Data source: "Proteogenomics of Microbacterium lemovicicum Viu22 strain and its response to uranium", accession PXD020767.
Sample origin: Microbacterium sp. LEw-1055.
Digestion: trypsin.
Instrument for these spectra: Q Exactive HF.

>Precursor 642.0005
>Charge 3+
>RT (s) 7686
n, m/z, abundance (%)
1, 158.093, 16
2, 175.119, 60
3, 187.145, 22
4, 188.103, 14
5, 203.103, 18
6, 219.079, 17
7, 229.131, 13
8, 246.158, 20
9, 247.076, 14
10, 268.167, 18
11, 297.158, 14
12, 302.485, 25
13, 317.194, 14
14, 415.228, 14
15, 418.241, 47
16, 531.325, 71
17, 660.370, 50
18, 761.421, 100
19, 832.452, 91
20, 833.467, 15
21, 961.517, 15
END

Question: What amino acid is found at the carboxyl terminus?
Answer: Arginine, written R.

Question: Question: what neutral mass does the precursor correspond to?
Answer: The m/z less the proton mass (1.00728), all multiplied by 3, is 1922.980 Da.

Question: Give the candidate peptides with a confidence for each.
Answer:
1) QSVVFTLADMATELTAAR (99%)

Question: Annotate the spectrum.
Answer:
* 175.119 = y1
* 246.158 = y2
* 317.194 = y3
* 418.241 = y4
* 531.325 = y5
* 660.370 = y6
* 761.421 = y7
* 832.452 = y8
* 158.093 = y1-NH3
* 229.131 = y2-NH3
* 297.158 = b3-H2O
* 188.103 = a2
* 219.079 = int DM-CO
* 247.076 = int DM

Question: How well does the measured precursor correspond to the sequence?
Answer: The expected m/z is 641.9997, making the error +1.3 ppm.

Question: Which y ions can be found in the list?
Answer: y1, y2, y3, y4, y5, y6, y7 and y8.

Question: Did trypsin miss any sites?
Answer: None.

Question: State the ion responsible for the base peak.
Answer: m/z 761.421 is y7: the last 7 residues (TELTAAR), charge 1+.